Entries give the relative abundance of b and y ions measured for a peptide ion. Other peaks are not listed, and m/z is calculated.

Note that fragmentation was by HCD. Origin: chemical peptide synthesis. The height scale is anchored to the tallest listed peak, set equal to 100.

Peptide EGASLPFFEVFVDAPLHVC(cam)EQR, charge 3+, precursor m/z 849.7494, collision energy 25
175.119=2 y1
187.071=5 b2
258.108=5 b3
303.178=2 y2
345.140=5 b4
458.225=12 b5
555.277=3 b6
555.280=3 y9^2
592.251=2 y4
691.319=1 y5
735.862=4 y12^2
785.396=5 y13^2
923.451=8 y15^2
996.985=4 y16^2
1038.515=7 y8
1045.512=100 y17^2
1102.054=5 y18^2
1109.552=4 y9
1145.570=6 y19^2
1224.579=4 y10
1224.594=4 b11
1470.716=2 y12

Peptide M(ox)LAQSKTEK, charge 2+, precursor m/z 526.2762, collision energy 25
147.113=23 y1
261.127=33 b2
332.164=43 b3
396.217=19 y7^2
592.330=24 y5
720.389=53 y6
791.426=100 y7
905.440=22 b8

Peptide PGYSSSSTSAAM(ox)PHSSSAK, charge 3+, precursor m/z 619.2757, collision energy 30
147.113=14 y1
155.081=19 b2
218.150=4 y2
318.145=12 b3
357.182=28 y7^2
392.214=7 y4
405.177=13 b4
430.700=7 y8^2
466.219=10 y9^2
479.246=18 y5
492.209=4 b5
501.737=5 y10^2
545.253=11 y11^2
595.777=11 y12^2
616.305=10 y6
639.293=81 y13^2
682.809=12 y14^2
713.358=100 y7
726.325=21 y15^2
769.841=20 y16^2
819.839=7 b17^2
851.373=5 y17^2
854.353=5 b9
855.357=13 b18^2
860.393=12 y8
879.884=6 y18^2
925.390=13 b10
931.430=13 y9
996.427=16 b11
1002.467=6 y10

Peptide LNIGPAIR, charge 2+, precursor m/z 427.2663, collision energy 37
175.119=36 y1
228.134=64 b2
228.650=8 y4^2
288.203=4 y2
359.240=7 y3
456.293=49 y4
513.314=100 y5
626.398=53 y6
740.441=26 y7

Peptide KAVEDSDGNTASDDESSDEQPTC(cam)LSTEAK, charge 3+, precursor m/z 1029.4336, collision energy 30
147.113=4 y1
200.139=2 b2
218.150=9 y2
299.208=6 b3
347.193=5 y3
428.250=4 b4
448.240=9 y4
455.221=1 y8^2
503.747=28 y9^2
509.228=3 b10^2
535.272=26 y5
543.277=5 b5
544.746=2 b11^2
567.777=1 y10^2
588.262=1 b12^2
630.309=2 b6
648.356=11 y6
703.289=3 b14^2
745.336=11 b7
767.811=1 b15^2
802.358=3 b8
808.387=11 y7
811.327=1 b16^2
909.435=7 y8
912.356=2 b18^2
916.401=10 b9
976.877=5 b19^2
1006.487=100 y9
1017.448=10 b10
1040.907=1 b20^2
1088.485=18 b11
1134.546=9 y10
1175.517=6 b12
1263.589=5 y11
1290.544=6 b13
1378.615=6 y12
1405.571=6 b14
1465.647=6 y13
1534.614=6 b15
1552.680=4 y14
1621.646=3 b16
1823.705=2 b18

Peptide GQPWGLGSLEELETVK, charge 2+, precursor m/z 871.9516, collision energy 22
147.113=1 y1
186.087=5 b2
246.181=1 y2
283.140=1 b3
347.229=1 y3
469.219=2 b4
476.271=1 y4
526.241=2 b5
589.356=1 y5
639.325=7 b6
696.346=2 b7
718.398=1 y6
779.412=100 y14^2
783.378=1 b8
847.441=2 y7
896.462=1 b9
960.525=1 y8
1025.505=1 b10
1047.557=2 y9
1104.578=10 y10
1154.548=1 b11
1217.662=2 y11
1267.632=1 b12
1274.684=6 y12
1396.674=1 b13
1460.763=1 y13
1557.816=4 y14
1596.790=1 b15